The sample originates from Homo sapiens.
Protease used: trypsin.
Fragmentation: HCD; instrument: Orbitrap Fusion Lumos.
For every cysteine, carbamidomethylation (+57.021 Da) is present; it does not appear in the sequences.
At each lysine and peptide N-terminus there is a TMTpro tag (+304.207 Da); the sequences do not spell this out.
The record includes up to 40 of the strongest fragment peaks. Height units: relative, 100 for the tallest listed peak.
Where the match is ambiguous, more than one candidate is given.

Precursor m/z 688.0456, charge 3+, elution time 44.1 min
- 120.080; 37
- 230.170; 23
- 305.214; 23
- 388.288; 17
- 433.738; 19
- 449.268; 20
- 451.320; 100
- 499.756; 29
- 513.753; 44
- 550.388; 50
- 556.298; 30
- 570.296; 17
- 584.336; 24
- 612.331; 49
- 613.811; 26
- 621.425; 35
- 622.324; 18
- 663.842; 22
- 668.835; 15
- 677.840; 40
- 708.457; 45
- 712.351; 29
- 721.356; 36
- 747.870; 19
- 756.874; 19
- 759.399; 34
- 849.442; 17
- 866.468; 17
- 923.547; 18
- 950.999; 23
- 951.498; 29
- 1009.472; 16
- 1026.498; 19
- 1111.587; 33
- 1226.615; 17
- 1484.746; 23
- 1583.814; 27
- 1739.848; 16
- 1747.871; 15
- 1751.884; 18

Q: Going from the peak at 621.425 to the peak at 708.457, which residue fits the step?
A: The peaks are 87.032 apart, matching serine (S) with residue mass 87.032.

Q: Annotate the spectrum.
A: 451.320 y1, 550.388 y2, 621.425 y3, 708.457 y4, 923.547 y6, 866.468 b4, 433.738 b4++, 1026.498 b5, 513.753 b5++, 570.296 b6++, 1226.615 b7, 613.811 b7++, 677.840 b8++, 721.356 b9++, 756.874 b10++, 1583.814 y11-H2O, 849.442 b4-NH3, 1009.472 b5-NH3, 668.835 b8-H2O++, 712.351 b9-H2O++, 747.870 b10-H2O++, 120.080 imm F, 305.214 cleaved tag

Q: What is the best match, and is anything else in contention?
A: RFEECISQSAVK (near certain, 99%)